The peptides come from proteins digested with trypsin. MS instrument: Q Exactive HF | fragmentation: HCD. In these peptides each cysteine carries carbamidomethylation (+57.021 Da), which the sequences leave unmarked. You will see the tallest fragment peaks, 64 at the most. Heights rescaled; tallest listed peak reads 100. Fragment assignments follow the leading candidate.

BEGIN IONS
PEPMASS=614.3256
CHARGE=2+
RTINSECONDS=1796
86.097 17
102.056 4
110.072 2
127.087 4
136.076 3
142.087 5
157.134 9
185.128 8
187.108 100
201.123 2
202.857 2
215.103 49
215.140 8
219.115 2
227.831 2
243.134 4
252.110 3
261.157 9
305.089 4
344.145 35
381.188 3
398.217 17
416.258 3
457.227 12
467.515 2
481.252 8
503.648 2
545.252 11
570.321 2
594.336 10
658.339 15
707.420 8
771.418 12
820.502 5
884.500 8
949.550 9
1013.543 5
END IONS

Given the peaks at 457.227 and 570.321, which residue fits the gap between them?
Gap of 113.094 observed, consistent with residue mass 113.084 for leucine or isoleucine (L/I).

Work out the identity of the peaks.
261.157: y2 +NK
398.217: y3 +H
545.252: y4 +M(ox)
658.339: y5 +L
771.418: y6 +L
884.500: y7 +L
1013.543: y8 +E
215.103: b2 +DV
344.145: b3 +E
457.227: b4 +L
570.321: b5 +L
381.188: y3-NH3
481.252: y4-CH4SO
594.336: y5-CH4SO
707.420: y6-CH4SO
820.502: y7-CH4SO
949.550: y8-CH4SO
187.108: a2
215.140: internal EL-CO
243.134: internal EL
252.110: internal HN
86.097: L/I immonium
102.056: E immonium
110.072: H immonium

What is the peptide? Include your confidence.
DVELLLM(ox)HNK
Confidence: 99%